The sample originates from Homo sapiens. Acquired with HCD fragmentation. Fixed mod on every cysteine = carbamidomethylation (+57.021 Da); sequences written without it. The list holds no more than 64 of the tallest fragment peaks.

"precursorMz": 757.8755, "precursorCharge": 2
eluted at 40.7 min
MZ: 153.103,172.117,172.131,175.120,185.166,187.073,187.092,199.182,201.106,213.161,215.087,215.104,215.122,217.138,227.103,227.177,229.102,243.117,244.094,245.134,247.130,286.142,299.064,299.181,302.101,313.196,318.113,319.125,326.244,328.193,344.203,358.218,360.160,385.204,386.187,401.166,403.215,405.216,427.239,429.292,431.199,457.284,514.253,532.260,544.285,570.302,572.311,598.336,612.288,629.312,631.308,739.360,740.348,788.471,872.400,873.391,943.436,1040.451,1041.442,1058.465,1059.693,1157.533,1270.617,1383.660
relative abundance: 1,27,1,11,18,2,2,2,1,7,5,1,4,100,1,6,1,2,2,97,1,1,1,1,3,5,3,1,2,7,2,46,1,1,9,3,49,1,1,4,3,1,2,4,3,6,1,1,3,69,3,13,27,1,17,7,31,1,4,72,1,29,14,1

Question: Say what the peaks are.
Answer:
- 175.120: y1
- 403.215: y3
- 532.260: y4
- 629.312: y5
- 872.400: y7
- 943.436: y8
- 1058.465: y9
- 1157.533: y10
- 1270.617: y11
- 245.134: b2
- 358.218: b3
- 457.284: b4
- 572.311: b5
- 385.204: y3-H2O
- 386.187: y3-NH3
- 514.253: y4-H2O
- 612.288: y5-NH3
- 739.360: y6-H2O
- 740.348: y6-NH3
- 1040.451: y9-H2O
- 1041.442: y9-NH3
- 217.138: a2
- 429.292: a4
- 185.166: int. LV-CO
- 187.073: int. DA
- 199.182: int. LL-CO
- 201.106: int. PM-CO
- 213.161: int. LV
- 215.104: int. VD
- 227.103: int. PE
- 227.177: int. LL
- 229.102: int. PM
- 244.094: int. DQ
- 286.142: int. VDA
- 302.101: int. DAD
- 326.244: int. LLV
- 401.166: int. VDAD

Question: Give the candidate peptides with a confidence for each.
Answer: MLLVDADQPEPMR (0.99)

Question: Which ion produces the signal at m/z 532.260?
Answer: mz=532.260; ion=y4; description=the last 4 residues (EPMR), charge 1+

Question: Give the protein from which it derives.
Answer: Breast carcinoma-amplified sequence 4 (BCAS4, Q8TDM0), residues 31 to 43.